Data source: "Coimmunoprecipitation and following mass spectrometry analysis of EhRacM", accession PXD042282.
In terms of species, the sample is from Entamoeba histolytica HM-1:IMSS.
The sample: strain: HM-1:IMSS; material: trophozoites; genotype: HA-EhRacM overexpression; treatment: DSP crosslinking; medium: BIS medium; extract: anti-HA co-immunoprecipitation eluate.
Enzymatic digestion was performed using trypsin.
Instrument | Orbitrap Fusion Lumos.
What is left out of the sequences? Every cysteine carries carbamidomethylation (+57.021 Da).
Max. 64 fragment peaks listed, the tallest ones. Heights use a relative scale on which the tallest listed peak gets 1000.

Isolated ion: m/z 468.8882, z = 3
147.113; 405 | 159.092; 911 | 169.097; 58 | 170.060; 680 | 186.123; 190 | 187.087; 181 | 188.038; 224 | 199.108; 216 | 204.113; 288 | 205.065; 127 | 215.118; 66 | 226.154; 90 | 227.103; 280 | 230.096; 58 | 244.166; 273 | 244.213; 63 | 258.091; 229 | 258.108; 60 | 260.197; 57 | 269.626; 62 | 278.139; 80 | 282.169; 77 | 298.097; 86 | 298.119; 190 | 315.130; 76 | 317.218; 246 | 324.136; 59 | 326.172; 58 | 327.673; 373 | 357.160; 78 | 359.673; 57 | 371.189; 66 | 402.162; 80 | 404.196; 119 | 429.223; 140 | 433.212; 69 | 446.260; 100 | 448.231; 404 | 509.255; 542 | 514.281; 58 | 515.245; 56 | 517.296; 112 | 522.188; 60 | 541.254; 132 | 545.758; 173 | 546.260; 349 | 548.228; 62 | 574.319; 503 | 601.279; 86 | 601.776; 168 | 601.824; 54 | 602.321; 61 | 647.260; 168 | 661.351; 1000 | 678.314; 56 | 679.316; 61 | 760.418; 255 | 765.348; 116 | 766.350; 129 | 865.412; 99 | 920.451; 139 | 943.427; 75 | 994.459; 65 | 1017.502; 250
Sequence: WQPEVSHHCPK
Chance of being right: 99%
Other candidates: n/a
Molecular formula: C62H89N19O17S
Theoretical neutral mass: 1403.6405 Da
Precursor error: +1.6 ppm
Precursor neutral mass: 1403.643 Da
Residues the ladder does not order: W1-Q2, P3-V5
Marked peaks:
- y1, 147.113
- W immonium, 159.092
- y2-H2O, 226.154
- y2, 244.166
- b2-NH3, 298.119
- int PEV, 326.172
- y3, 404.196
- int SHHC, 522.188
- y4, 541.254
- y9++, 545.758
- y10-NH3++, 601.279
- y5, 678.314
- y6, 765.348
Probable second peptide in the scan: GM[Oxidation]GKPCVSGAEGIK (3+, m/z 469.56): b2 205.065, y2 260.197, y3 317.218, y4 446.260, y5 517.296, y6 574.319, b6 647.260, y7 661.351, y8 760.418, y9 920.451, y10 1017.502